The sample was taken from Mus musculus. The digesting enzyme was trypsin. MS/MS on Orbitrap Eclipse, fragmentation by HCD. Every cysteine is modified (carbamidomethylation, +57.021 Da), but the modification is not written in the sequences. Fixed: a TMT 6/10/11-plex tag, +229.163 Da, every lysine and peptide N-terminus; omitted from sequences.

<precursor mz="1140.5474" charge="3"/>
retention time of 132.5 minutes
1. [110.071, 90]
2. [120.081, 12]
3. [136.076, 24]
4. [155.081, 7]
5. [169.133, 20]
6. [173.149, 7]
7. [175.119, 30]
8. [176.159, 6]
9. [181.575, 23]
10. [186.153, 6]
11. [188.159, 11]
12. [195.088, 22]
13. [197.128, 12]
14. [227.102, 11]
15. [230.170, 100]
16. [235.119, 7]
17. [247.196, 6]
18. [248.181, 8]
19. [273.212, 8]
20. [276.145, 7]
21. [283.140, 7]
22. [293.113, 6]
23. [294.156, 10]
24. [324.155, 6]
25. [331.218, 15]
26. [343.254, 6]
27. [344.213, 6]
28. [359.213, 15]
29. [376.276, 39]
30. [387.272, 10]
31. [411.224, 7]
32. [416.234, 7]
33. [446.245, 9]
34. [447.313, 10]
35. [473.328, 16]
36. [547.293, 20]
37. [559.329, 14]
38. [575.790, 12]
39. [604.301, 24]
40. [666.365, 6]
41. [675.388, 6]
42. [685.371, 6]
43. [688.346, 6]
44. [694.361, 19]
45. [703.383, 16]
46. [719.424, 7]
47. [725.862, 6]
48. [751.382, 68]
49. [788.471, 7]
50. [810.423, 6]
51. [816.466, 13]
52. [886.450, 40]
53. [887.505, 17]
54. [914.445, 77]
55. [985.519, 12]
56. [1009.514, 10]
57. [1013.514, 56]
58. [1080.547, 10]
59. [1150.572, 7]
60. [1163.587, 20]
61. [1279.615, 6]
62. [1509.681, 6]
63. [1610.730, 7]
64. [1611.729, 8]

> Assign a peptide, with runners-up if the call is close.
1) ESTFGYVHGVSGPVVTACDM(ox)AGAAMYELVR: 0.99

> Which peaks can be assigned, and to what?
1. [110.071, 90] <immonium H>
2. [120.081, 12] <immonium F>
3. [136.076, 24] <immonium Y>
4. [155.081, 7] <internal GP>
5. [169.133, 20] <internal PV-CO>
6. [173.149, 7] <unknown>
7. [175.119, 30] <y1>
8. [176.159, 6] <unknown>
9. [181.575, 23] <unknown>
10. [186.153, 6] <unknown>
11. [188.159, 11] <unknown>
12. [195.088, 22] <internal HG>
13. [197.128, 12] <internal PV>
14. [227.102, 11] <unknown>
15. [230.170, 100] <cleaved tag>
16. [235.119, 7] <unknown>
17. [247.196, 6] <unknown>
18. [248.181, 8] <unknown>
19. [273.212, 8] <unknown>
20. [276.145, 7] <unknown>
21. [283.140, 7] <unknown>
22. [293.113, 6] <internal YE>
23. [294.156, 10] <internal VHG>
24. [324.155, 6] <unknown>
25. [331.218, 15] <a1>
26. [343.254, 6] <unknown>
27. [344.213, 6] <unknown>
28. [359.213, 15] <b1>
29. [376.276, 39] <unknown>
30. [387.272, 10] <y3>
31. [411.224, 7] <unknown>
32. [416.234, 7] <unknown>
33. [446.245, 9] <b2>
34. [447.313, 10] <unknown>
35. [473.328, 16] <unknown>
36. [547.293, 20] <b3>
37. [559.329, 14] <unknown>
38. [575.790, 12] <b8++>
39. [604.301, 24] <b9++>
40. [666.365, 6] <a4>
41. [675.388, 6] <unknown>
42. [685.371, 6] <unknown>
43. [688.346, 6] <b11-H2O++>
44. [694.361, 19] <b4>
45. [703.383, 16] <unknown>
46. [719.424, 7] <unknown>
47. [725.862, 6] <b12++>
48. [751.382, 68] <b5>
49. [788.471, 7] <unknown>
50. [810.423, 6] <y6>
51. [816.466, 13] <unknown>
52. [886.450, 40] <a6>
53. [887.505, 17] <unknown>
54. [914.445, 77] <b6>
55. [985.519, 12] <a7>
56. [1009.514, 10] <y9>
57. [1013.514, 56] <b7>
58. [1080.547, 10] <y10>
59. [1150.572, 7] <b8>
60. [1163.587, 20] <y11-CH4SO>
61. [1279.615, 6] <unknown>
62. [1509.681, 6] <y14-CH4SO>
63. [1610.730, 7] <y15-CH4SO>
64. [1611.729, 8] <y15-CH4SO isotope>
Probably mixed in: TLDGSLAPVVDFSHPPEFSSCLDNSAAK (3+, m/z 1140.58): y1 376.276, y2 447.313, b3 559.329, b5 703.383, y5 719.424, b6 816.466, b7 887.505